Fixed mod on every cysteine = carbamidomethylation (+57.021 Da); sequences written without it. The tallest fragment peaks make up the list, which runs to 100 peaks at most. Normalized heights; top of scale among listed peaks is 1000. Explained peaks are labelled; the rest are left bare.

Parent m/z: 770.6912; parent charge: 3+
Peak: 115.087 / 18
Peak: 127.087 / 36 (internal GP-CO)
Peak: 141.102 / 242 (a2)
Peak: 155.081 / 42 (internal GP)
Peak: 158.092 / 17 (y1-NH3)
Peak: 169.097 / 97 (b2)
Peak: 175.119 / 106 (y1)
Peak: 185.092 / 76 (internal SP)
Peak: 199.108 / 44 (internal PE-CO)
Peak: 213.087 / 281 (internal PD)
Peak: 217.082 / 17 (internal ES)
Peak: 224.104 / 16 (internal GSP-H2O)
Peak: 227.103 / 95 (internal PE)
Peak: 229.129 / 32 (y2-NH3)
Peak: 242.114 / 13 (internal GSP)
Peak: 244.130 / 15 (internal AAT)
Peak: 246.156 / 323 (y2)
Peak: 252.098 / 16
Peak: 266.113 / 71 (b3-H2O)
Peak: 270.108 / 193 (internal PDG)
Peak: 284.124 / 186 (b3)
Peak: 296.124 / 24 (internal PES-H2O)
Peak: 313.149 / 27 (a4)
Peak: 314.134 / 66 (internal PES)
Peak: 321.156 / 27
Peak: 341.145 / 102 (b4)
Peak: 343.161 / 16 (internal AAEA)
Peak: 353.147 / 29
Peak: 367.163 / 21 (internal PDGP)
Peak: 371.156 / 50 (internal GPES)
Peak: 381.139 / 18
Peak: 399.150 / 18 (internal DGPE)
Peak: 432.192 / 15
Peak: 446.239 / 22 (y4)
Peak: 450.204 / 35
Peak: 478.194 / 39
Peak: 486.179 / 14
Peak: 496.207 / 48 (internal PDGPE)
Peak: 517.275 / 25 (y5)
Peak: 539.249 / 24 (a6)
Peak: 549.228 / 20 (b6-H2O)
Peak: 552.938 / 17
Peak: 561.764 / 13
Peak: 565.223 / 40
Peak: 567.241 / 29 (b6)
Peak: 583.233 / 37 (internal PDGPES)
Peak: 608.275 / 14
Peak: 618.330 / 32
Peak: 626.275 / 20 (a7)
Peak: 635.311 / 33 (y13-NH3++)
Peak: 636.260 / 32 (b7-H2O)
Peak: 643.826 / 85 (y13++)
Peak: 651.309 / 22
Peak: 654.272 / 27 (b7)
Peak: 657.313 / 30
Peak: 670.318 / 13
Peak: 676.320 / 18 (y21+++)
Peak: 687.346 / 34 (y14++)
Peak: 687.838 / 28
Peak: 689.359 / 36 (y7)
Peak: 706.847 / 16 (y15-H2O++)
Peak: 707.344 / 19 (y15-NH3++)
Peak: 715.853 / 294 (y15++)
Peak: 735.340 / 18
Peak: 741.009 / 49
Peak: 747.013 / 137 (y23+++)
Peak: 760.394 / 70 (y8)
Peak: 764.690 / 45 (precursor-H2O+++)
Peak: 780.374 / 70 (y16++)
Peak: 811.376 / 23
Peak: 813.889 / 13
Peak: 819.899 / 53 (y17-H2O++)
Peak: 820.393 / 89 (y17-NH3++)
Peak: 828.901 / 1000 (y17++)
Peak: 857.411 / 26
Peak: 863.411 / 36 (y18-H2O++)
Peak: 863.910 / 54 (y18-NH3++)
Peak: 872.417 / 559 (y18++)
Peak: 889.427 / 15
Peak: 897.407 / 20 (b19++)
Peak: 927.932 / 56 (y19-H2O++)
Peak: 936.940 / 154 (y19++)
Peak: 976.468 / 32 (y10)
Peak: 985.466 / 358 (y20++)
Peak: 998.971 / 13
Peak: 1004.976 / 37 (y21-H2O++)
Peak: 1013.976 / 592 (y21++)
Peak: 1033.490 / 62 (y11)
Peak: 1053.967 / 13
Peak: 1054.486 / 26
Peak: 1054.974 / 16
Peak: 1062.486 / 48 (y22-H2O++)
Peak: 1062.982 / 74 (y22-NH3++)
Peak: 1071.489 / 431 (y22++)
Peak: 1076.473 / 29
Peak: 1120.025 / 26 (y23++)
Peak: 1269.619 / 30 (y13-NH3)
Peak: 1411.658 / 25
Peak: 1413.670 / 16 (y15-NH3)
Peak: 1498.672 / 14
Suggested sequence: APDGPESPEGSPRGSEAATAAEAR
Confidence: 99%
Modifications: none
Elemental formula: C93H148N30O39
Calculated monoisotopic mass: 2309.0520 Da
Precursor error: -0.1 ppm
Share of listed intensity explained: 91%
Bonds covered: 19 of 23
Measured neutral mass: 2309.052 Da

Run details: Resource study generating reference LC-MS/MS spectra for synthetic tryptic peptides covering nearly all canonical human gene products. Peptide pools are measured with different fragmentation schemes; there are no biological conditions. Recorded for this sample: run type: standard. The fragments were produced by HCD. The sample consists of synthetic peptides.